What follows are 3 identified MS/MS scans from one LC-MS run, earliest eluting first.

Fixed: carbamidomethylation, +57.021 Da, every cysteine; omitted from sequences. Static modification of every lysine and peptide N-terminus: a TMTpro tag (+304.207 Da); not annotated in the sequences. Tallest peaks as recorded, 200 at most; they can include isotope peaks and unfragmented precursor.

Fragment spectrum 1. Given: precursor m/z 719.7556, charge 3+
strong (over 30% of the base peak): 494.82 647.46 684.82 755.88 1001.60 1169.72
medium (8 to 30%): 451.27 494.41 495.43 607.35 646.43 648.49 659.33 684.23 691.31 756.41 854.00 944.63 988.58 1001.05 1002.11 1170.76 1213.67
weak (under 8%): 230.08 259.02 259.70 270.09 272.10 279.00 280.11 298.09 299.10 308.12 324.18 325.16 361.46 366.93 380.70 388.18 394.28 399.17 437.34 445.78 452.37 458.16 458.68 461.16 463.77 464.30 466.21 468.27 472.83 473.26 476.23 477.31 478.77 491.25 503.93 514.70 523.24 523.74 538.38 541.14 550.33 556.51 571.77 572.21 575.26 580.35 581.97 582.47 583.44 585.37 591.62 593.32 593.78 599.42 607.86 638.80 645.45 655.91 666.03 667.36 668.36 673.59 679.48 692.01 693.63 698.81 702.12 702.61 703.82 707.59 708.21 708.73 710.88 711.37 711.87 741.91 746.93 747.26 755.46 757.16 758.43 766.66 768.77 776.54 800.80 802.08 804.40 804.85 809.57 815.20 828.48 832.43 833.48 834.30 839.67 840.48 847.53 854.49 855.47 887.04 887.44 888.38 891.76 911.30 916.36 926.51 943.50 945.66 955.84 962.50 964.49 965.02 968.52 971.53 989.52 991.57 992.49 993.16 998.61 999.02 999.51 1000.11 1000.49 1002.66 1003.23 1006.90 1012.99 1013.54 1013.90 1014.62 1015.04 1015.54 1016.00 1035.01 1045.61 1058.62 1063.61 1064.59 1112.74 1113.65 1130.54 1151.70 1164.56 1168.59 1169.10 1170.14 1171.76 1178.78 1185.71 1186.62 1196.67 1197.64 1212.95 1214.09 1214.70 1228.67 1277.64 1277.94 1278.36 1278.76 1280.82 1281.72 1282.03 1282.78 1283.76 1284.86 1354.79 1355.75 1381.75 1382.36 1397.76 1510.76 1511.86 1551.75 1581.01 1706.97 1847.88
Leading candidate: GRLELDGPAPAEPVK
Certainty: almost certain, 99%
Molecular formula: C84[13C]14H163N21[15N]4O28
Mass error: -0.0 ppm
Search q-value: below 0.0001
Protein match: Ig-like domain repeat protein (KY5_5117, A0A291QFC0)
Order not fixed by the main ion series: G1-D6
What each peak is:
y1+ 451.27
y2+ 550.33
y3+ 647.46
y4+ 776.54
y5+ 847.53
y6+ 944.63
y6++ 472.83
y7+ 1015.54
y9+ 1169.72
b6+ 988.58
b6++ 494.82
b7++ 523.24
b8++ 571.77
b9+ 1213.67
b9++ 607.35
b10++ 655.91
b11++ 691.31
b12+ 1510.76
b12++ 755.88
b13++ 804.40
b14++ 854.00
y4-H2O+ 758.43
y7-NH3+ 998.61
y1+ 13C 452.37
y3+ 13C 648.49
y6+ 13C 945.66
b6+ 13C 989.52
b12+ 13C 1511.86

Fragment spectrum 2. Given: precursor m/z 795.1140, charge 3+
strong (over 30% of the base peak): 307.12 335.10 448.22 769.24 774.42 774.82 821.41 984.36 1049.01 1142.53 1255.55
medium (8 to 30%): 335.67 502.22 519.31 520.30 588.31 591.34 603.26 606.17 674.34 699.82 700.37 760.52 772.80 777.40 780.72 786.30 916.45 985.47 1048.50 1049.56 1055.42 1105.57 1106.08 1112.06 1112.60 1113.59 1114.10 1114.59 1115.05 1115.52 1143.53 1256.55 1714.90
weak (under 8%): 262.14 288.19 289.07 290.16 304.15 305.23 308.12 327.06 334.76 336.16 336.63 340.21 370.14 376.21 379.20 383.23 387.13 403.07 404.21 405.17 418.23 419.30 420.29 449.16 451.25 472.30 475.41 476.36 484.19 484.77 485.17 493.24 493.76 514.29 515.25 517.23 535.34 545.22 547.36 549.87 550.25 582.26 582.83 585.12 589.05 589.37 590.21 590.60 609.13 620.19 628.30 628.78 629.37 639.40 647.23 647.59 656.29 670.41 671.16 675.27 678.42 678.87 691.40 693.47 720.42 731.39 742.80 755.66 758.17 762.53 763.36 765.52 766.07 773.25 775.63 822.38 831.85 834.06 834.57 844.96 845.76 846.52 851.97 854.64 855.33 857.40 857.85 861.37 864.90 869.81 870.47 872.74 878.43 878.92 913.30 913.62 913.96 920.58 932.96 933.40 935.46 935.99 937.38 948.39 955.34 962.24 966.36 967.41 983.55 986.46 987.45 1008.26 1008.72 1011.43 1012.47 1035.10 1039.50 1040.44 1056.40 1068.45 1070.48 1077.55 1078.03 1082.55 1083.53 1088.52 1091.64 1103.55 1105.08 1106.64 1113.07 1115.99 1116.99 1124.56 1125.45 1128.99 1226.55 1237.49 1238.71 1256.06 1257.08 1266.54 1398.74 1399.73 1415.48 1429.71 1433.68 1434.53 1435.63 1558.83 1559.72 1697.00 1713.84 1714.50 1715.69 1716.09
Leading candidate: LTHTIDLTGVTAADRPELR
Certainty: highly likely, 90%
Molecular formula: C97[13C]7H176N28[15N]2O33
Mass error: +0.4 ppm
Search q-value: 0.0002
Protein match: Zinc carboxypeptidase (KY5_1872c, A0A291Q522)
Order not fixed by the main ion series: H3-D6, L7-V10, T11-D14
What each peak is:
y2+ 288.19
y4+ 514.29
y5+ 670.41
y5++ 335.67
y13+ 1398.74
y13++ 700.37
y18++ 983.55
b1+ 418.23
b2+ 519.31
b10++ 678.42
b14+ 1713.84
b16++ 984.36
b17++ 1049.01
b18++ 1105.57
y13+ 13C 1399.73

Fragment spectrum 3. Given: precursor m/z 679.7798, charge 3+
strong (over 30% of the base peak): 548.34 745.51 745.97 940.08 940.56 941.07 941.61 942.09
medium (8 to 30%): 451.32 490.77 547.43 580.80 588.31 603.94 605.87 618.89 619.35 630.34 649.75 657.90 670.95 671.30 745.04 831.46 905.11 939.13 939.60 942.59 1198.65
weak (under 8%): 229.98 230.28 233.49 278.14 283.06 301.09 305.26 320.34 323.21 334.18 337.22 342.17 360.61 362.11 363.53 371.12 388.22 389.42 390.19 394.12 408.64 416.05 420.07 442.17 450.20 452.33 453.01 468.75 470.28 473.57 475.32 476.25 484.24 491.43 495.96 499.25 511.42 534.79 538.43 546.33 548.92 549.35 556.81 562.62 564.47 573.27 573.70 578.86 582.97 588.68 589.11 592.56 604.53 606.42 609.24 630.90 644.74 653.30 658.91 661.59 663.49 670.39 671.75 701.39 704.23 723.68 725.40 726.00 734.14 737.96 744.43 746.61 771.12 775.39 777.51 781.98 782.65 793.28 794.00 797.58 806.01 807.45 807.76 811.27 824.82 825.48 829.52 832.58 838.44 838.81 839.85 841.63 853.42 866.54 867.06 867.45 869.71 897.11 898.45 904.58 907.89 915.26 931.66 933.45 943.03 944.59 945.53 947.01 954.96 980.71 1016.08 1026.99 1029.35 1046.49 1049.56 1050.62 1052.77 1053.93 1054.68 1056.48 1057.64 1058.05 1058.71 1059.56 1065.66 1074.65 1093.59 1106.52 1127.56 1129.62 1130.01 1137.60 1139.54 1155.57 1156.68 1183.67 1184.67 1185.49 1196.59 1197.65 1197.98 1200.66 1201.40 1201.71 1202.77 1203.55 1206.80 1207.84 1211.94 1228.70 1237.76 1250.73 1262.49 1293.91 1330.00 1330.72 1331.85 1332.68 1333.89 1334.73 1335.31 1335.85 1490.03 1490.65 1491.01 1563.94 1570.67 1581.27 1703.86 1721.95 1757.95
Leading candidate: GLLGGELLKPK
Certainty: almost certain, 99%
Molecular formula: C76[13C]21H168N16[15N]6O23
Mass error: -0.2 ppm
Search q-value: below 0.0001
Protein match: D-alanyl-D-alanine carboxypeptidase (KY5_8119, A0A291QNI0)
Order not fixed by the main ion series: none
What each peak is:
y1+ 451.32
y2+ 548.34
y3+ 980.71
y3++ 490.77
y4+ 1093.59
y4++ 547.43
y5++ 603.94
y6+ 1335.85
y8++ 725.40
y9++ 781.98
y10++ 838.44
b1+ 362.11
b2+ 475.32
b3+ 588.31
b6+ 831.46
b7+ 944.59
b8+ 1057.64
b9+ 1490.03
b9++ 745.51
b10++ 794.00
y1+ 13C 452.33
b6+ 13C 832.58

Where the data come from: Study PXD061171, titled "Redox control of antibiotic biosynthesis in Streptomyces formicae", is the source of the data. Source organism: Streptomyces formicae. Recorded for this sample: material: whole-cell biomass; medium: SFM agar; time: 5 days growth. Digestion protease: trypsin. Fragmentation by CID; spectra measured on Orbitrap Eclipse. Fragments were measured at unit resolution, so match them within 0.5 m/z.